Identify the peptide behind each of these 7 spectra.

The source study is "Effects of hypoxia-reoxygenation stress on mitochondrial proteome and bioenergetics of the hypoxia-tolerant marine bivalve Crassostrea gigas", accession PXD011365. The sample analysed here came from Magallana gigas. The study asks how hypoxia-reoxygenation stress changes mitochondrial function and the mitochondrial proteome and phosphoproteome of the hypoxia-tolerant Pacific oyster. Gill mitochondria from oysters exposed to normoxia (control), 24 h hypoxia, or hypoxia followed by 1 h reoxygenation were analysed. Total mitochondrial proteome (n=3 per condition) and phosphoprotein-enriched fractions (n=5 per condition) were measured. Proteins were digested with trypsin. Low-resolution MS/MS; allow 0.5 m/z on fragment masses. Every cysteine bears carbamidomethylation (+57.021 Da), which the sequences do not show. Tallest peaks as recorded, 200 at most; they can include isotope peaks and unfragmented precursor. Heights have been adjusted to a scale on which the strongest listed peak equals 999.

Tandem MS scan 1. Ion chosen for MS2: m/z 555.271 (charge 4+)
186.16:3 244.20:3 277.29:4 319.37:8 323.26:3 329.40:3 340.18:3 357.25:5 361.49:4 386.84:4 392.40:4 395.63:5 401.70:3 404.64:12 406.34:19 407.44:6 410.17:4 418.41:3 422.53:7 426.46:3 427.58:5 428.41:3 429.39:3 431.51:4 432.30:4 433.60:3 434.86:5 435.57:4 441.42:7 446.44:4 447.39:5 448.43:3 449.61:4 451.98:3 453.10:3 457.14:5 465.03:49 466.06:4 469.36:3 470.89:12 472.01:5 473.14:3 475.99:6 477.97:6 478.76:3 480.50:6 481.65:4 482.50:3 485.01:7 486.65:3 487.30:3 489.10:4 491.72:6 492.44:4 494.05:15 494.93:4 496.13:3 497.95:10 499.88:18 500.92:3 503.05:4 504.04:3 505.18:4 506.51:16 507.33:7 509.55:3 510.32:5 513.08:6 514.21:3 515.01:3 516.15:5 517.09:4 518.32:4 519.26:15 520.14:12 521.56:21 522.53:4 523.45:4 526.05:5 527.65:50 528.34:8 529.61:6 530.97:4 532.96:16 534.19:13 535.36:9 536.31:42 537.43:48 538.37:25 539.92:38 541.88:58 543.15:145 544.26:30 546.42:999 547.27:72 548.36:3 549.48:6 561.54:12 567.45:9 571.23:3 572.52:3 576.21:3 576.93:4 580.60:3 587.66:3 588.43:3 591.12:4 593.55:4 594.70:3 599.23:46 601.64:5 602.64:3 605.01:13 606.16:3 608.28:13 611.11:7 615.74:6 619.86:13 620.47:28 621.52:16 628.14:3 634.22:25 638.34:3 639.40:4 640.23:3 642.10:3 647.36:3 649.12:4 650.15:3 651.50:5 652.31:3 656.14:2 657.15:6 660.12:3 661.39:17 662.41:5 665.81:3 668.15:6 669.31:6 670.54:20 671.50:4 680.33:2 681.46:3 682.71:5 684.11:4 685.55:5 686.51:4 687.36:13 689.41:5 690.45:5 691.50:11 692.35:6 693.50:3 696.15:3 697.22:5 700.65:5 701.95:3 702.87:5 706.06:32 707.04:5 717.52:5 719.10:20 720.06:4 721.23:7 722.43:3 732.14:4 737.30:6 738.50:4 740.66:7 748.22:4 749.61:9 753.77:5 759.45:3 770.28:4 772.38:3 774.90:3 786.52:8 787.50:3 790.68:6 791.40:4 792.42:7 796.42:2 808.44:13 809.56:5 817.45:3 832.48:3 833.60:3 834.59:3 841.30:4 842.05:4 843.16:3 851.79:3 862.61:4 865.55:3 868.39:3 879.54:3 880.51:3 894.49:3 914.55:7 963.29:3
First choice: RGDREESFSSSTASTTLSTAK (prob. 90%)
Chemical formula: C89H148N28O38
Monoisotopic mass: 2217.0509 Da
Peaks accounted for:
620.47  y6
634.22  b18+++
670.54  b12++
706.06  b13++

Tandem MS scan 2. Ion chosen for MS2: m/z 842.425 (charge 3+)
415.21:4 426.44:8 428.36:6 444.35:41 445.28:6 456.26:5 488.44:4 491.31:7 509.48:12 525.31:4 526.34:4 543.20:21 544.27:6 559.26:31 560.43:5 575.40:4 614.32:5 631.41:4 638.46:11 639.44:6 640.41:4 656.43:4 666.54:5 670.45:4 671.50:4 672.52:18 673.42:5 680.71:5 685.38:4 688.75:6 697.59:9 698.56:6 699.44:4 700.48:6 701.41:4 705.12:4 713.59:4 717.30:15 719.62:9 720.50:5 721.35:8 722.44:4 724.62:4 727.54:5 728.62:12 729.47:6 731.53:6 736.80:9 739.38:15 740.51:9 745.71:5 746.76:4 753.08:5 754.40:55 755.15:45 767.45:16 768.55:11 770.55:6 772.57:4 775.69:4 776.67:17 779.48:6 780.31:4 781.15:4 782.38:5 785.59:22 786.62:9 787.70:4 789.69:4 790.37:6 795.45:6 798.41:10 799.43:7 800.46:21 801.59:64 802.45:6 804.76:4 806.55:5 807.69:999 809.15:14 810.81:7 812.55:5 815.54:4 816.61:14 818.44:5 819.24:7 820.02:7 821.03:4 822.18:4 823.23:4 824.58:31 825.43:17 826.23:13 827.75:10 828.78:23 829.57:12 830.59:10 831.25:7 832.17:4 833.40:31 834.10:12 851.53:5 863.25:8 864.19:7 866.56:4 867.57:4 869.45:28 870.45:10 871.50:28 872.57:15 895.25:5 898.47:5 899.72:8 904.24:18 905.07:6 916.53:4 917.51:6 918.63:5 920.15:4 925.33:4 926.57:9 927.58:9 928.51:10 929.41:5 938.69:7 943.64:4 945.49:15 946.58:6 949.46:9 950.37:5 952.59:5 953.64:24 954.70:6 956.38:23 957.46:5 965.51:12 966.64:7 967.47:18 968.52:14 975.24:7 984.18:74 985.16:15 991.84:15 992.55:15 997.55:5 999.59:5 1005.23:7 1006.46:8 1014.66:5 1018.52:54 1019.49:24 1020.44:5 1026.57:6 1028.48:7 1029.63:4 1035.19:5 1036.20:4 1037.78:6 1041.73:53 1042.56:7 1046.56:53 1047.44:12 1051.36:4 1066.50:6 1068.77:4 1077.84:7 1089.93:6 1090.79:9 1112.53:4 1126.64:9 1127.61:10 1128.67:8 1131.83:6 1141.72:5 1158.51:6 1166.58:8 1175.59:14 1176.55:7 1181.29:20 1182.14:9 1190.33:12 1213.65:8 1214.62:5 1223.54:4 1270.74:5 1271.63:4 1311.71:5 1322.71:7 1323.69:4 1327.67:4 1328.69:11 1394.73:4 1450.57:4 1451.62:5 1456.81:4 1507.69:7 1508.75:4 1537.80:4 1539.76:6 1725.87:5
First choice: DPDSQPSAASPLGGNIFAQIDPTVK (prob. 90%)
Chemical formula: C110H173N29O39
Monoisotopic mass: 2524.2445 Da
Peaks accounted for:
444.35  y4
445.28  y4 M+1
543.20  b5
544.27  b5 M+1
559.26  y5
560.43  y5 M+1
754.40  b16++
785.59  y15++
800.46  y7
828.78  y16++
869.45  b9
870.45  b9 M+1
871.50  y8
872.57  y8 M+1
956.38  b10
957.46  b10 M+1
984.18  b20++
1018.52  y9
1019.49  y9 M+1
1041.73  b21++

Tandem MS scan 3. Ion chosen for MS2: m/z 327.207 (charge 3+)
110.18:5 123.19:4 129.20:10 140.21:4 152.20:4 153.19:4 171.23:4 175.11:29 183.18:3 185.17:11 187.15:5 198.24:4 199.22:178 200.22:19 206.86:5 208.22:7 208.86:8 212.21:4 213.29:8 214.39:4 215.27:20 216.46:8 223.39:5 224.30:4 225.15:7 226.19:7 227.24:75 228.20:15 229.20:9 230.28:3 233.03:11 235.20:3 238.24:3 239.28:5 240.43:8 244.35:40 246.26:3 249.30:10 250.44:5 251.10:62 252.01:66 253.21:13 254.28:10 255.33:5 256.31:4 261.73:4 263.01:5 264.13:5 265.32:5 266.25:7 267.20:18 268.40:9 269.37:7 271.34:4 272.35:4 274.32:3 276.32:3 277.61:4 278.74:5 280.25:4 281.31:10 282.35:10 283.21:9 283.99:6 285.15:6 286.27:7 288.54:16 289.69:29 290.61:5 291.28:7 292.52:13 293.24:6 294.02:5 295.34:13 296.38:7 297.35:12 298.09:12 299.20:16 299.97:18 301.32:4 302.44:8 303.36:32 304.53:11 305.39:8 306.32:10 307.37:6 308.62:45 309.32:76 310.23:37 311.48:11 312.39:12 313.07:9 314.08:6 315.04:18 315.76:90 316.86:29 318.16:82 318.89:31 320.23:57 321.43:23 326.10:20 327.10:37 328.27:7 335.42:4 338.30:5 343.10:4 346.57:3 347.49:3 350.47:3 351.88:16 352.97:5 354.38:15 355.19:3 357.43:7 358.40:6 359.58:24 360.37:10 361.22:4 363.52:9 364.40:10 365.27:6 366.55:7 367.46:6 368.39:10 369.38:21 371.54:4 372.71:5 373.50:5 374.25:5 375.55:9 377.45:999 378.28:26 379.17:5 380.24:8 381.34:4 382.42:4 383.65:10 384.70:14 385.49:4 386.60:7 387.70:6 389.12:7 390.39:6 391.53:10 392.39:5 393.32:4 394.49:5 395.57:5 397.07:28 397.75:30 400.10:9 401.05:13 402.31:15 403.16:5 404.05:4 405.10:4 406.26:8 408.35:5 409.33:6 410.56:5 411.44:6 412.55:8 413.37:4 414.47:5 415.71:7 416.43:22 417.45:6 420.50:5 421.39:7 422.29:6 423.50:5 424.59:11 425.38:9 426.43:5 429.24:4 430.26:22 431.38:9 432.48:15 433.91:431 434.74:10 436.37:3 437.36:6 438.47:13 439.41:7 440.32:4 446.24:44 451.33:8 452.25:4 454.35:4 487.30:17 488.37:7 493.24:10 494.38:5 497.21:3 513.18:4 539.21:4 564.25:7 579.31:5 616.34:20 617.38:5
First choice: LLHEAIKR (prob. 99%)
Chemical formula: C44H78N14O11
Monoisotopic mass: 978.5974 Da
Peaks accounted for:
175.11  y1
199.22  a2
227.24  b2
244.35  y4++
303.36  y2
377.45  y6++
416.43  y3
417.45  y3 M+1
433.91  y7++
616.34  y5
617.38  y5 M+1

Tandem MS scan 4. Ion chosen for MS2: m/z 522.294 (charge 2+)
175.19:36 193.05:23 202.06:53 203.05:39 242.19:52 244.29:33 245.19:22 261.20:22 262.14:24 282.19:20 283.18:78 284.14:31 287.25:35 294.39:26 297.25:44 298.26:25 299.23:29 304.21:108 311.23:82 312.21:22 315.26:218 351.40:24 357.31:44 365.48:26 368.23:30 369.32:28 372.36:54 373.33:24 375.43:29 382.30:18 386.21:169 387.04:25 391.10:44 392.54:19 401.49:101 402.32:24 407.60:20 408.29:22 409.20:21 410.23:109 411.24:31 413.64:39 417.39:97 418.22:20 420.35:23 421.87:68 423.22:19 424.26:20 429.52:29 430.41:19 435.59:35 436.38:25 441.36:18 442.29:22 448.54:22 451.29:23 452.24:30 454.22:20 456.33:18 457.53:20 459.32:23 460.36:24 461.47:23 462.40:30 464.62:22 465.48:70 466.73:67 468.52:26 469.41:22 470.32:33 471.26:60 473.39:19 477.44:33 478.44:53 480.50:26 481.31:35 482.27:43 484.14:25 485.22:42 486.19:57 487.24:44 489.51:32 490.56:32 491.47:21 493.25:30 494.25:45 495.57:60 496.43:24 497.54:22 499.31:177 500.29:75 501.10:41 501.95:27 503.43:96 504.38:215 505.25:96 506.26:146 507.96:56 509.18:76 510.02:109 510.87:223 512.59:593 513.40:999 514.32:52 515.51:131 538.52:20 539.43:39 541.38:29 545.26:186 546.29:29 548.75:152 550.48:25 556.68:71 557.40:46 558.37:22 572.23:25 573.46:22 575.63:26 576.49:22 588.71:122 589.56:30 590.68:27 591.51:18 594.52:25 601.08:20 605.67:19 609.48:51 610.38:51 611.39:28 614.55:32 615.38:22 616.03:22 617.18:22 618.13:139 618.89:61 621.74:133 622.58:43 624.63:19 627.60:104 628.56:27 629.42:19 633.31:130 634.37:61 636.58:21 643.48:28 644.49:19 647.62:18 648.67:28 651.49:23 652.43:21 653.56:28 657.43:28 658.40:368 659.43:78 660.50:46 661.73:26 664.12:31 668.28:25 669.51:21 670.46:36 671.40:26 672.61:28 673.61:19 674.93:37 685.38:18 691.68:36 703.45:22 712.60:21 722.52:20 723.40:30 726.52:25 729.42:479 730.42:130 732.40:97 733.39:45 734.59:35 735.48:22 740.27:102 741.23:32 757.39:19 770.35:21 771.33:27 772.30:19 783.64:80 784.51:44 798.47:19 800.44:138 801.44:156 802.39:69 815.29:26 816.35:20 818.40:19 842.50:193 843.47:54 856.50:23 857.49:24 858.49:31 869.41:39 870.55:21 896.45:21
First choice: NSLALQLER (prob. 99%)
Chemical formula: C44H78N14O15
Monoisotopic mass: 1042.5771 Da
Peaks accounted for:
175.19  y1
202.06  b2
304.21  y2
315.26  b3
368.23  b4-H2O
386.21  b4
387.04  b4 M+1
417.39  y3
418.22  y3 M+1
481.31  b5-H2O
499.31  b5
500.29  b5 M+1
513.40  precursor-H2O++
545.26  y4
546.29  y4 M+1
658.40  y5
659.43  y5 M+1
729.42  y6
730.42  y6 M+1
842.50  y7
843.47  y7 M+1

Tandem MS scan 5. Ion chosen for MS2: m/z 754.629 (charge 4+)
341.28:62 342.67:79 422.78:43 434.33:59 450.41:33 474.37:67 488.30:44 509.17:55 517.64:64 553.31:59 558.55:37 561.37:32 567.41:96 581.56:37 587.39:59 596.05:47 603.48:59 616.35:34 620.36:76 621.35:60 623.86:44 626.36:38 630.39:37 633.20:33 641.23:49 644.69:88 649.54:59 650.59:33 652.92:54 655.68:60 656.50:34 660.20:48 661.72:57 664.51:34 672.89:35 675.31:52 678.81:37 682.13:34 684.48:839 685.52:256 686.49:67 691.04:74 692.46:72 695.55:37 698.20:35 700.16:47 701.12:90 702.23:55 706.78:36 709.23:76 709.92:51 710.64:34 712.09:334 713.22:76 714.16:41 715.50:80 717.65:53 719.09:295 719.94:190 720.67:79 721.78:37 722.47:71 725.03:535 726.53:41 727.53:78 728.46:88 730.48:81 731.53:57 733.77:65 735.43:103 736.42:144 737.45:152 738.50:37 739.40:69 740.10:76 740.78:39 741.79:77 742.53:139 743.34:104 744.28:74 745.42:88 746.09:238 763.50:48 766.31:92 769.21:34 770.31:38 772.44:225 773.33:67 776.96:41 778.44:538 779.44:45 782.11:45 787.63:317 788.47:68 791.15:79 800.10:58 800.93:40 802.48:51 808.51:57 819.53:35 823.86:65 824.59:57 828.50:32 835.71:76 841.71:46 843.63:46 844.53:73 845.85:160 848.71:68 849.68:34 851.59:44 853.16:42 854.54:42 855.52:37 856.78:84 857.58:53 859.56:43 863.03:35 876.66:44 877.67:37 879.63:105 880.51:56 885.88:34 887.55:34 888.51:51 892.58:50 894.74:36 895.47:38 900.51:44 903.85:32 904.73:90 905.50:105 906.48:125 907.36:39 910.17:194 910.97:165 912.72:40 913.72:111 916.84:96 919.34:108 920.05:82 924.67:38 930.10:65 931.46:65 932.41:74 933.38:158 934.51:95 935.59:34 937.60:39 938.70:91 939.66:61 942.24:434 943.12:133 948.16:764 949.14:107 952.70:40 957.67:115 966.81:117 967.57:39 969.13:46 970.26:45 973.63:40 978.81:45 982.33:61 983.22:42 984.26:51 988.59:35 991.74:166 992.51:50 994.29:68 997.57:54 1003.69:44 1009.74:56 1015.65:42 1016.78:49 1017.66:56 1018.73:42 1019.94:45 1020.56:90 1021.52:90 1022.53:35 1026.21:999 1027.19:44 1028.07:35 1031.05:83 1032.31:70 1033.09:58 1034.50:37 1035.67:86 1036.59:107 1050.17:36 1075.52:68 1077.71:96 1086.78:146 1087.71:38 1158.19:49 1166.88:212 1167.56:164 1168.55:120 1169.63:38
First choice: VDKETFDQAVGNLRPSPTDTCPLWLR (prob. 99%)
Chemical formula: C132H207N37O42S
Monoisotopic mass: 3014.4920 Da
Peaks accounted for:
567.41  b10++
587.39  y4
684.48  y5
685.52  y5 M+1
725.03  b20+++
766.31  y20+++
778.44  b14-H2O++ or b21+++
787.63  b14++
856.78  y14++
879.63  b16++
913.72  y15++
942.24  y16++
948.16  b25+++
991.74  y17++
1034.50  b9
1077.71  b20-H2O++
1086.78  b20++
1166.88  b21++

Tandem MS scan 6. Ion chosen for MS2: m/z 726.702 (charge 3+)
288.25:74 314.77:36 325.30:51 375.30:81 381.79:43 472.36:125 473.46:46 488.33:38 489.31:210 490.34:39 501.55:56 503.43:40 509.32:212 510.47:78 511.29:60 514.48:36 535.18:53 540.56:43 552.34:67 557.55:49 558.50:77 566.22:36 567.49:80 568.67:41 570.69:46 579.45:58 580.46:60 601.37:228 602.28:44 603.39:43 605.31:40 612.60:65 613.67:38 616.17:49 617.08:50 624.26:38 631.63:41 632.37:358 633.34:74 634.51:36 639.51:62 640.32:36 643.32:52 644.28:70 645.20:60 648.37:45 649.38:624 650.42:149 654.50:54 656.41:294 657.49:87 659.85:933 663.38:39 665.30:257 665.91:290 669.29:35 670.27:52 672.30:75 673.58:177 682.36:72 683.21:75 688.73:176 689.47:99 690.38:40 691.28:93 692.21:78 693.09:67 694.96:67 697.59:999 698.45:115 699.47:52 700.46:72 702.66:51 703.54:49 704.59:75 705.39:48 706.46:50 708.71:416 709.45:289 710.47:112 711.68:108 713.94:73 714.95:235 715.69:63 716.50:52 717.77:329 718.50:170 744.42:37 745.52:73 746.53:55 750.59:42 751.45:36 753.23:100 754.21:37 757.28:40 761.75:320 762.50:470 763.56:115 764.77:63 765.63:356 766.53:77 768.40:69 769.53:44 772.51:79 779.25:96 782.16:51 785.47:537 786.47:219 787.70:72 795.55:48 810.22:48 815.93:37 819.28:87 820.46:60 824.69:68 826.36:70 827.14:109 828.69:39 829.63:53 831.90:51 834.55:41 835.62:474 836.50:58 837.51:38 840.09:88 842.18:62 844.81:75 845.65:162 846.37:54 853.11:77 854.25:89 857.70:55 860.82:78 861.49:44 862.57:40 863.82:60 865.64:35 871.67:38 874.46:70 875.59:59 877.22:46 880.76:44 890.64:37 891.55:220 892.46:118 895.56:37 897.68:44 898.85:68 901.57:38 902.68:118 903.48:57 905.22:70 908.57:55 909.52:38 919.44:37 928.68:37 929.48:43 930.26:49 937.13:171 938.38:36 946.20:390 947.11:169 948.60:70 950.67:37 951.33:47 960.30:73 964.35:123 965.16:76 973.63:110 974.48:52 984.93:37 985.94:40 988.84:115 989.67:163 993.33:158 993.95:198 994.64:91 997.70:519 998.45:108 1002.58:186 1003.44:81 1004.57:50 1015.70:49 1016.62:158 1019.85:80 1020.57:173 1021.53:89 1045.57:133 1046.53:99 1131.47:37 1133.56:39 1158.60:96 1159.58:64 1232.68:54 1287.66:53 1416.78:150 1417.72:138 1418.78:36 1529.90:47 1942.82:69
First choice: LAPNIFEPYIEEICNSIR (prob. 99%)
Chemical formula: C98H152N24O30S
Monoisotopic mass: 2177.0827 Da
Peaks accounted for:
288.25  y2
375.30  y3
472.36  y4-NH3
473.46  y4-NH3 M+1
489.31  y4
490.34  y4 M+1
509.32  b5
510.47  b5 M+1
567.49  y9++
632.37  y5-NH3
633.34  y5-NH3 M+1
649.38  y5
650.42  y5 M+1
656.41  b6
657.49  b6 M+1
697.59  y11++
708.71  b12++
744.42  y6-H2O
761.75  y12++
762.50  y6
763.56  y6 M+1
765.63  b13++
768.40  b7-NH3
769.53  b7-NH3 M+1
785.47  b7
786.47  b7 M+1
835.62  y13++
845.65  b14++
874.46  y7-NH3
891.55  y7
892.46  y7 M+1
902.68  b15++
937.13  b16-H2O++
946.20  b16++
997.70  y16++
1002.58  b17++ or y8-H2O
1020.57  y8
1021.53  y8 M+1
1045.57  b9
1046.53  b9 M+1
1133.56  y9
1158.60  b10
1159.58  b10 M+1
1287.66  b11
1416.78  b12
1417.72  b12 M+1
1529.90  b13

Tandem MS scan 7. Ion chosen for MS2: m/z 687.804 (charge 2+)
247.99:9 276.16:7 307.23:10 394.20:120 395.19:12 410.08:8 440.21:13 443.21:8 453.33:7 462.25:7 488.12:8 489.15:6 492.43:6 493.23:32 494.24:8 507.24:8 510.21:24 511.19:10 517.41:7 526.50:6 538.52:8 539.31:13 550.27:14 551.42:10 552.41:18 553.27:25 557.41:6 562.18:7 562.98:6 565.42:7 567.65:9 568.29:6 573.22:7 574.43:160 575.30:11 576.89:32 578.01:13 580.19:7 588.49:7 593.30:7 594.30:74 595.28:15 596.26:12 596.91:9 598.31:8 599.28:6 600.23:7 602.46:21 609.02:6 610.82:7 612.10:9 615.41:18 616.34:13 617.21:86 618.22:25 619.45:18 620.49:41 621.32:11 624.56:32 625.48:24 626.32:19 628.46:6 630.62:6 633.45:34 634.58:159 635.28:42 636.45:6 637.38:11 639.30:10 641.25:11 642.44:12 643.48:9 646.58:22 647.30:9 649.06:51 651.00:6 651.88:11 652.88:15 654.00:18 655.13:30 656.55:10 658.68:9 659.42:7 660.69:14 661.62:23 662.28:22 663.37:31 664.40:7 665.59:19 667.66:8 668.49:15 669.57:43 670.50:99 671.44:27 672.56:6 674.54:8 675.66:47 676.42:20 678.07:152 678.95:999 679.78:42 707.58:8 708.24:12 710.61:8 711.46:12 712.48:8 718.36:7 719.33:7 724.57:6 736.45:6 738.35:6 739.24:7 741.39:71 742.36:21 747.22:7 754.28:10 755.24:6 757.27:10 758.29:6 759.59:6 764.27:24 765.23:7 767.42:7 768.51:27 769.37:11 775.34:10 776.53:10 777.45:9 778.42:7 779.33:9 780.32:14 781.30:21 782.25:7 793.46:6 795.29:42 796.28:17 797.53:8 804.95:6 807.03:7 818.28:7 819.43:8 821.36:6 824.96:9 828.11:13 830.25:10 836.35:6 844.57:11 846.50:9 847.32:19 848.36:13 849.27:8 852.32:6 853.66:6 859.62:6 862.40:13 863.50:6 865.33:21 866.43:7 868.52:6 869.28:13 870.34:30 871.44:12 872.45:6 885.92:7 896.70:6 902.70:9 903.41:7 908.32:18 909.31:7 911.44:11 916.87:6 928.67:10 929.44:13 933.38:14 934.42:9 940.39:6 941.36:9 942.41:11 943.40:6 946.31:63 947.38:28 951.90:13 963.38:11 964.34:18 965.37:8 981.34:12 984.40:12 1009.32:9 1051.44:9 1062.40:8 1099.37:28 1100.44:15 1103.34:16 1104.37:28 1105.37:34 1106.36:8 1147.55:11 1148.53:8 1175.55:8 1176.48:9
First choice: QFDNEFTVSCK (prob. 99%)
Chemical formula: C59H87N15O21S
Monoisotopic mass: 1373.5922 Da
Peaks accounted for:
394.20  y3
395.19  y3 M+1
493.23  y4
494.24  y4 M+1
594.30  y5
595.28  y5 M+1
617.21  b5-NH3
618.22  b5-NH3 M+1
678.95  precursor-H2O++
741.39  y6
742.36  y6 M+1
764.27  b6-NH3
765.23  b6-NH3 M+1
781.30  b6
782.25  b6 M+1
865.33  b7-NH3
866.43  b7-NH3 M+1
870.34  y7
871.44  y7 M+1